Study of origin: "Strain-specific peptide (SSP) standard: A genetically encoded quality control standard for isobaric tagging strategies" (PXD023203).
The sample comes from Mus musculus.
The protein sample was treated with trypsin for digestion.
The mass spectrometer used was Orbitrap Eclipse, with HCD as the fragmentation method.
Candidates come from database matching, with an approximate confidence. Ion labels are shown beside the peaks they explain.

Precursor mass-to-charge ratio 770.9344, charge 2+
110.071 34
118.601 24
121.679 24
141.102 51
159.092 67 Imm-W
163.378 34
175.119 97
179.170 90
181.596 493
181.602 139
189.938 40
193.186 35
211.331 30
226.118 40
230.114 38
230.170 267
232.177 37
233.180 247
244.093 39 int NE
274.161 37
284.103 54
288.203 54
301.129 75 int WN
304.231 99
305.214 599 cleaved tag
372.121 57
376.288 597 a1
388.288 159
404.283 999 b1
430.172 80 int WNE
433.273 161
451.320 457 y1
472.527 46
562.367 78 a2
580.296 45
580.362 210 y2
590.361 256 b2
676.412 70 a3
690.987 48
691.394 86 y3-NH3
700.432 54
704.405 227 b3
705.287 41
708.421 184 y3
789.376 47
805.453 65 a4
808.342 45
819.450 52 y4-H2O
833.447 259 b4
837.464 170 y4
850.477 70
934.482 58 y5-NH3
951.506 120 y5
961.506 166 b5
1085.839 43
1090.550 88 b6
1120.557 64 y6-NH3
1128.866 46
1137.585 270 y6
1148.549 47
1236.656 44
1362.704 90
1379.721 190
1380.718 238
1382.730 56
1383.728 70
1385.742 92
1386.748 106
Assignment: [TMTpro]-VWNEQEK[TMTpro]
Confidence: 0.99
Modified residues: a TMTpro tag on the N-terminus and a TMTpro tag on K7 | Formula: C57[13C]14H111N13[15N]4O20 | Precursor error: +0.0 ppm | Backbone bonds with an ion: 6 of 6 | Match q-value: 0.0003 | Source protein: Pyridine nucleotide-disulfide oxidoreductase domain-containing protein 2 (Pyroxd2, Q3U4I7) | Measured neutral mass: 1539.854 Da | Order taken from the database: none